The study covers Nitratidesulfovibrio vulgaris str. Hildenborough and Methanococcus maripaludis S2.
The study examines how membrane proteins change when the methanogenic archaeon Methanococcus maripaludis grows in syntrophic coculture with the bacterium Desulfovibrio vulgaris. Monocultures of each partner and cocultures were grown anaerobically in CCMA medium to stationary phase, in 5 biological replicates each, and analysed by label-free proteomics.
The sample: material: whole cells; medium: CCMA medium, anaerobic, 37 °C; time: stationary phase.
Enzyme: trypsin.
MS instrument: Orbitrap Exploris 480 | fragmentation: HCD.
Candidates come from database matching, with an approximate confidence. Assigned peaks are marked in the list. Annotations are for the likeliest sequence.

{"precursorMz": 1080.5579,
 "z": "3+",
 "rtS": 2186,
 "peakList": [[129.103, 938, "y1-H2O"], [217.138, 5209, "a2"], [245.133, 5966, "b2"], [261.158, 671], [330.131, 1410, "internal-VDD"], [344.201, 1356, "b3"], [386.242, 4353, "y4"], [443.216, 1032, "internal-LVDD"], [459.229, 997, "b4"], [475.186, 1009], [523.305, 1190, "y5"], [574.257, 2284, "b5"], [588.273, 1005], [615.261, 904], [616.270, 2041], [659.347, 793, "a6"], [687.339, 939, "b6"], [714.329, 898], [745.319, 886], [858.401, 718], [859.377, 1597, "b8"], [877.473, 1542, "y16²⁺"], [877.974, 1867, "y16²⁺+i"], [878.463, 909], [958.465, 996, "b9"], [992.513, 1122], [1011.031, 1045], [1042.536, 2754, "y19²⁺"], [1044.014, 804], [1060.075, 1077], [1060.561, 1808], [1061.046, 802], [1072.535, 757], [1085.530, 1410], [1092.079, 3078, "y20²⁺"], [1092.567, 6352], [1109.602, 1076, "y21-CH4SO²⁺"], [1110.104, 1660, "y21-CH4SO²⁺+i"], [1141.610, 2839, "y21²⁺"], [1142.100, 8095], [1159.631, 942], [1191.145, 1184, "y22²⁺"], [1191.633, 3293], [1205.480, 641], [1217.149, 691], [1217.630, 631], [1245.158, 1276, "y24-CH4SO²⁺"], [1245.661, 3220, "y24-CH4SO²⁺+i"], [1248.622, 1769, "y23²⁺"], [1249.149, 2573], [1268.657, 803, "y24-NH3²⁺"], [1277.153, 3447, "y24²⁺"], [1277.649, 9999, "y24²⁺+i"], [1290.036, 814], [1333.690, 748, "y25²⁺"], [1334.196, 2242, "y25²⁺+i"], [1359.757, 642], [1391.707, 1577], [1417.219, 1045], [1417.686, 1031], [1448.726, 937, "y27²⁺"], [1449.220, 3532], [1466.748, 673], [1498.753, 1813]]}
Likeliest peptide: MLVDDLGDVVVTNDGVTILREM(ox)SVEHPAAK
Match confidence: very likely, 90%
Close rivals: -
Theoretical neutral mass: 3238.6214 Da
Intensity explained: 57%
Backbone bonds with an ion: 13 of 29
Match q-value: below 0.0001
Neutral mass: 3238.652 Da
Residues the ladder does not order: M1-L2, T12-D14, G15-E25, P27-K30